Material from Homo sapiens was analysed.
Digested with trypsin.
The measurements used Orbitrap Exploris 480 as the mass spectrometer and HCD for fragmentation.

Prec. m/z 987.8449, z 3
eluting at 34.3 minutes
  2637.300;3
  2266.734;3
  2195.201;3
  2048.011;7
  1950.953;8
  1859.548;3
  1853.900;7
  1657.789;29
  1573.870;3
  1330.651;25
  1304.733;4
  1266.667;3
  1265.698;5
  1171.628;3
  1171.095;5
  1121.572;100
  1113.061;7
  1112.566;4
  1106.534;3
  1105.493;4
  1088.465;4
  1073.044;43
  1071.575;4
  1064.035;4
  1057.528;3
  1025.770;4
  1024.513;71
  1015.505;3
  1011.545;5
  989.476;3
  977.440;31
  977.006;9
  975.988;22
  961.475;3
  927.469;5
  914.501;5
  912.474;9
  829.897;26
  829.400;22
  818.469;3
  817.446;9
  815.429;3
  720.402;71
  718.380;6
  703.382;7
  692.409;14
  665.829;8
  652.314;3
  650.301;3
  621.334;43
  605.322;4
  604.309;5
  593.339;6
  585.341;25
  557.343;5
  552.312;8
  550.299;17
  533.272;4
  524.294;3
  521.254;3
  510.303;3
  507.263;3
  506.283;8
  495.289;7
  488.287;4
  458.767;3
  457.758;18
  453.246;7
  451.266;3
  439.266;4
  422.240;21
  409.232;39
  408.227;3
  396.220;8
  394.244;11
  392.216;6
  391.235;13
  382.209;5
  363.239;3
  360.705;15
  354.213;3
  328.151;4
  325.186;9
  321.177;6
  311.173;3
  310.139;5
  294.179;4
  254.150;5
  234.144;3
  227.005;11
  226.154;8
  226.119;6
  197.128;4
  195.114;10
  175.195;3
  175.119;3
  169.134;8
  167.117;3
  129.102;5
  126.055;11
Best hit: PAGPVQAVPPPPPVPTEPKQPTEEEASSK
Confidence in the match: 0.99
Other possibilities: n/a
PTMs: none
Calculated monoisotopic mass: 2960.5131 Da
Mass error: -0.1 ppm
Share of listed intensity explained: 79%
Bonds covered: 18 of 28
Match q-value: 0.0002
Protein match: Splicing factor 3A subunit 1 (SF3A1, Q15459)
Taxon: Homo sapiens
Residues the ladder does not order: P1-G3, P4-V5, P13-V14, P15-E17, P18-K19, P21-E23, S28-K29
Assignments:
y1-H2O: 129.102
internal-PP-CO: 167.117
internal-PV-CO: 169.134
internal-PP: 195.114
internal-PV: 197.128
b3: 226.119
internal-PK: 226.154
y2: 234.144
internal-GPV: 254.150
internal-VPP: 294.179
internal-PTE-H2O: 310.139
y3: 321.177
internal-PVQ: 325.186
internal-PTE: 328.151
internal-PKQ: 354.213
internal-GPVQ: 382.209
internal-VPPP: 391.235
y4: 392.216
a5: 394.244
internal-PVQA: 396.220
b5: 422.240
internal-PKQP: 451.266
internal-PPPPV: 488.287
internal-PVQAV: 495.289
y5: 521.254
b6-NH3: 533.272
b6: 550.299
internal-PKQPT: 552.312
internal-PPPPPV: 585.341
a7: 593.339
b7-NH3: 604.309
b7: 621.334
y6: 650.301
y12++: 665.829
a8: 692.409
b8-NH3: 703.382
b8: 720.402
b9: 817.446
y15++: 829.400
y15++ isotope: 829.897
b10: 914.501
y17++: 927.469
y18++: 975.988
y9: 977.440
b11: 1011.545
y19-H2O++: 1015.505
y19++: 1024.513
y20-H2O++: 1064.035
y20++: 1073.044
y10-NH3: 1088.465
y10: 1105.493
y21-H2O++: 1112.566
y21-NH3++: 1113.061
y21++: 1121.572
y22++: 1171.095
b14: 1304.733
y12: 1330.651
y15: 1657.789
y17: 1853.900
y18: 1950.953
y19: 2048.011